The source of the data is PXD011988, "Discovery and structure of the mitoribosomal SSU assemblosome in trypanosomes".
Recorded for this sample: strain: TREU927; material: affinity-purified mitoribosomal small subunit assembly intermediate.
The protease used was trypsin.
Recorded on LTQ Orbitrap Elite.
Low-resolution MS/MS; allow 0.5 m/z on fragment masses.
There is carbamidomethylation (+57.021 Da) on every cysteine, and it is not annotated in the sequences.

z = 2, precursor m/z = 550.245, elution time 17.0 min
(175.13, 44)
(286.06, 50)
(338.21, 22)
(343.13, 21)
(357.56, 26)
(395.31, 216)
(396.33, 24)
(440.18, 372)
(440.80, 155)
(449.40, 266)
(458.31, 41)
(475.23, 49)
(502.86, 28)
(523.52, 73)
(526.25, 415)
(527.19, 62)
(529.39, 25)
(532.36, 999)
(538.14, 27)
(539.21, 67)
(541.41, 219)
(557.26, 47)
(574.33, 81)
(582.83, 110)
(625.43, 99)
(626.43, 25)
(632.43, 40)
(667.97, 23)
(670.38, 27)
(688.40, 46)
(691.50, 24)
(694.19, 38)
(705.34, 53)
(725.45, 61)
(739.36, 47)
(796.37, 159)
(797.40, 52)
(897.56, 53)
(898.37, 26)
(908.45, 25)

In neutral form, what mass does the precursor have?
Computed: 1098.475 Da. Method: (m/z − 1.00728) × 2.

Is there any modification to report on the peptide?
Modifications to report: none.

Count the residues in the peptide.
The peptide has 10 residues.

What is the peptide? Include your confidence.
DSTGNVMGYR [0.99]

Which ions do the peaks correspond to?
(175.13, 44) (none)
(286.06, 50) (b3-H2O)
(338.21, 22) (y2)
(343.13, 21) (b4-H2O)
(357.56, 26) (none)
(395.31, 216) (y3)
(396.33, 24) (y3 iso1)
(440.18, 372) (y8-H2O(2+))
(440.80, 155) (none)
(449.40, 266) (y8(2+))
(458.31, 41) (b5-NH3)
(475.23, 49) (b5)
(502.86, 28) (none)
(523.52, 73) (none)
(526.25, 415) (y4)
(527.19, 62) (y4 iso1)
(529.39, 25) (none)
(532.36, 999) (none)
(538.14, 27) (none)
(539.21, 67) (none)
(541.41, 219) (prec-H2O(2+))
(557.26, 47) (b6-NH3)
(574.33, 81) (b6)
(582.83, 110) (none)
(625.43, 99) (y5)
(626.43, 25) (y5 iso1)
(632.43, 40) (none)
(667.97, 23) (none)
(670.38, 27) (none)
(688.40, 46) (b7-NH3)
(691.50, 24) (none)
(694.19, 38) (none)
(705.34, 53) (b7)
(725.45, 61) (none)
(739.36, 47) (y6)
(796.37, 159) (y7)
(797.40, 52) (y7 iso1)
(897.56, 53) (y8)
(898.37, 26) (y8 iso1)
(908.45, 25) (b9-NH3)

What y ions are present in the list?
y2, y3, y4, y5, y6, y7 and y8.

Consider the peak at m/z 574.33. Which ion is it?
The peak at m/z 574.33 is the ion b6, which here means the first 6 residues (DSTGNV), charge 1+.

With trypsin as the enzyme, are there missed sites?
No, none.